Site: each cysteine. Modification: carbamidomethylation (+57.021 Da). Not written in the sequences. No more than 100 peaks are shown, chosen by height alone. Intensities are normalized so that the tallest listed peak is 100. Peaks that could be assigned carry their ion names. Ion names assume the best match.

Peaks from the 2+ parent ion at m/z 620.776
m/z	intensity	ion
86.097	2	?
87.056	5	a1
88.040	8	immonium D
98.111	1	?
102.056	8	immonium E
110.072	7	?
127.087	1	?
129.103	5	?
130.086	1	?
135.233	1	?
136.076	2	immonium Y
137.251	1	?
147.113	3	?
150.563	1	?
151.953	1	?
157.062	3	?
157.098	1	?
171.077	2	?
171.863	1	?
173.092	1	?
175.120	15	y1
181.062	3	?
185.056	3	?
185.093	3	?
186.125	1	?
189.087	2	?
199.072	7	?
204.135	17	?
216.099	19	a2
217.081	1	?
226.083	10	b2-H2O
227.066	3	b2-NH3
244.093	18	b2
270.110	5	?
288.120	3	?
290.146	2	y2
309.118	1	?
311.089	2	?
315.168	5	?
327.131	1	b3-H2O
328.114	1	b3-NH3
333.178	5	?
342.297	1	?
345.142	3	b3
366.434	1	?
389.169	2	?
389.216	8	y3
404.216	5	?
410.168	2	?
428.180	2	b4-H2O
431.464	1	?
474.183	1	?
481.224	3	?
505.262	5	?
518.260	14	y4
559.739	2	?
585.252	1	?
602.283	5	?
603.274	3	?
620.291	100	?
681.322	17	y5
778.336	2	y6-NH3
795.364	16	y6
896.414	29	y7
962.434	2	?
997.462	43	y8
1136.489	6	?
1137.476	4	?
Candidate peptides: {"NETTNYEVDR": 0.99}
Modified residues: none; Formula: C50H77N15O22; Matched intensity: 49%; Backbone bonds with an ion: 8 of 9; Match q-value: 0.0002; Measured neutral mass: 1239.537 Da

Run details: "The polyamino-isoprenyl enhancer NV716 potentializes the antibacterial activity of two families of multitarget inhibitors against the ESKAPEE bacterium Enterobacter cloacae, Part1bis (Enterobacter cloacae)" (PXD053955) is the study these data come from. The sample material stems from Enterobacter cloacae. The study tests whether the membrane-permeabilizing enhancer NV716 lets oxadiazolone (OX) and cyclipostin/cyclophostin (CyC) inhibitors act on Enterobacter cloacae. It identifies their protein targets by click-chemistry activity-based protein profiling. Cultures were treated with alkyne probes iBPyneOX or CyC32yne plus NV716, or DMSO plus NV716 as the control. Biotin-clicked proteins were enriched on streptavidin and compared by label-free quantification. Cells treated overnight with probe plus NV716 were bead-lysed, clicked to desthiobiotin-PEG3-azide and enriched on streptavidin. Proteins ran briefly into a NuPAGE gel and were trypsin digested. LC-MS/MS ran on a Q Exactive Plus with HCD, label-free quantification. Conditions of this sample: strain: ATCC 23355; material: cell lysate; extract: streptavidin enrichment of click-labelled proteins. Enzyme: trypsin. Instrument used: Q Exactive Plus. These are deconvoluted peaks, so an ion of higher charge, the precursor included, can appear at its 1+ m/z.